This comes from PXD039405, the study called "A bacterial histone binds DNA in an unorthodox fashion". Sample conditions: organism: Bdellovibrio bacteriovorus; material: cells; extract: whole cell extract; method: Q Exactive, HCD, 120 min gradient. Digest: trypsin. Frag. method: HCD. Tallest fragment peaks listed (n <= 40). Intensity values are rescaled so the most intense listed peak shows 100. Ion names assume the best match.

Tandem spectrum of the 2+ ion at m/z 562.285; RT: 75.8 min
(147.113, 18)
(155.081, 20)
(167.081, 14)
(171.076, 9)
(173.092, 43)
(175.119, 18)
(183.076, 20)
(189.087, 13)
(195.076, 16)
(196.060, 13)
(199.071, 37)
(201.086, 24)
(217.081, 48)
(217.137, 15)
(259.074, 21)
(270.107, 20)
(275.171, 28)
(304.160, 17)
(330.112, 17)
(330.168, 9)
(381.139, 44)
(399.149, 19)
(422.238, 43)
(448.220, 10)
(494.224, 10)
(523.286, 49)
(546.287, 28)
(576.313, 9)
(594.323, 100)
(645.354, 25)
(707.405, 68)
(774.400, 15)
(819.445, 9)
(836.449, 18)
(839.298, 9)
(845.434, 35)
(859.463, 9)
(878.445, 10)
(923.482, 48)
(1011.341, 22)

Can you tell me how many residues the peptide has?
Residues: 11.

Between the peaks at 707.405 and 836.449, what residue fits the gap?
The spacing of 129.044 matches glutamate (E), whose residue mass is 129.043.

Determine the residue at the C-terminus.
K (lysine).

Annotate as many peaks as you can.
147.113 y1, 275.171 y3, 422.238 y4, 523.286 y5, 594.323 y6, 707.405 y7, 836.449 y8, 923.482 y9, 201.086 b2, 576.313 y6-H2O, 183.076 b2-H2O, 270.107 b3-H2O, 399.149 b4-H2O, 173.092 a2, 189.087 int. SE-CO, 199.071 int. SE-H2O, 217.081 int. SE, 330.168 int. SEL

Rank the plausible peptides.
EASELATFGAK
Match confidence: 0.99
Other candidates: none
Probably co-isolated: EM(ox)AEVLEER (2+), giving 175.119 y1, 304.160 y2, 546.287 y4, 645.354 y5, 774.400 y6, 845.434 y7